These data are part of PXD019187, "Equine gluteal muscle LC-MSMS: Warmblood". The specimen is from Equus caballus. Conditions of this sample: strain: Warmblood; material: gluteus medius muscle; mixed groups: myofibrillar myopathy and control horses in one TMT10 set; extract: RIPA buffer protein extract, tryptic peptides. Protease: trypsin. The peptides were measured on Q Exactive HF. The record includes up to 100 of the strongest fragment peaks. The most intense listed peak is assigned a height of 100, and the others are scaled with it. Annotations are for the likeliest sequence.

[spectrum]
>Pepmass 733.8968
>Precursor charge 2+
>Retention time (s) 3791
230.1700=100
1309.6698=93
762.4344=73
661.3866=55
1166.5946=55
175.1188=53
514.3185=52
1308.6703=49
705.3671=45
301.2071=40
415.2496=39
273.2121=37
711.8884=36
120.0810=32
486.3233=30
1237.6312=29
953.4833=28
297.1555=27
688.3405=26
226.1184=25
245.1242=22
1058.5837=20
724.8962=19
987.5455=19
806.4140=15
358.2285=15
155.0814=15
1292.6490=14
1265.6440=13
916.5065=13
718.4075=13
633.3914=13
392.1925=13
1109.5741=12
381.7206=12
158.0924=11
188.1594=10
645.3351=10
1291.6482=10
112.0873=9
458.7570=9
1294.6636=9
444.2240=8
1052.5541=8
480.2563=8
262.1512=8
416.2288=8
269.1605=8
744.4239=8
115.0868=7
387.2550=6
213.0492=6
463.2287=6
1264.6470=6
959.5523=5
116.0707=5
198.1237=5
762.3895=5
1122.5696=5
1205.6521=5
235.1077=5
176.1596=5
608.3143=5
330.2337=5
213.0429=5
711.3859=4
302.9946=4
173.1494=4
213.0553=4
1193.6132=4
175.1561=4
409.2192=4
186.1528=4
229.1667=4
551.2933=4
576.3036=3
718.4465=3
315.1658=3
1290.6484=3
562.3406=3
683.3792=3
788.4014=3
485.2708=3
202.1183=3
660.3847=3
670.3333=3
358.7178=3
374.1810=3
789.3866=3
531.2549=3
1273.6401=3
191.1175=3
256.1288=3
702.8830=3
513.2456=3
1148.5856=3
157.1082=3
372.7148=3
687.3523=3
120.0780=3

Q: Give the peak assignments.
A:
mz,ion
175.1188,y1+
262.1512,y2+
409.2192,y3+
480.2563,y4+
551.2933,y5+
608.3143,y6+
705.3671,y7+
806.4140,y8+
953.4833,y9+
1052.5541,y10+
1109.5741,y11+
1166.5946,y12+
301.2071,b1+
358.2285,b2+
415.2496,b3+
514.3185,b4+
661.3866,b5+
762.4344,b6+
916.5065,b8+
987.5455,b9+
1058.5837,b10+
1205.6521,b11+
157.1082,y1-H2O+
158.0924,y1-NH3+
245.1242,y2-NH3+
392.1925,y3-NH3+
463.2287,y4-NH3+
687.3523,y7-H2O+
688.3405,y7-NH3+
788.4014,y8-H2O+
789.3866,y8-NH3+
1148.5856,y12-H2O+
744.4239,b6-H2O+
273.2121,a1+
330.2337,a2+
387.2550,a3+
486.3233,a4+
633.3914,a5+
959.5523,a9+
724.8962,prec-H2O++
155.0814,internal PG
226.1184,internal PGA
235.1077,internal FS
256.1288,internal TPG
297.1555,internal PGAA
444.2240,internal PGAAF
531.2549,internal PGAAFS
112.0873,imm R-NH3
120.0810,imm F
230.1700,tag ion

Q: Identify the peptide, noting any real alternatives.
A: [TMT6plex]-AGGVFTPGAAFSR
Confidence in the match: confident, 99%
Runners-up: none

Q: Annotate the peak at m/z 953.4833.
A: The peak at m/z 953.4833 is y9+: the last 9 residues (FTPGAAFSR), charge 1+.

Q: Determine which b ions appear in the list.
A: b1, b2, b3, b4, b5, b6, b8, b9, b10 and b11.

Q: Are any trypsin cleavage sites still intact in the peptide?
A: No missed cleavages.

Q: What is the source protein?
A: Saccharopine dehydrogenase-like oxidoreductase (SCCPDH, F6VHF2), residues 530 to 542 (other genes whose proteins hold it: 1).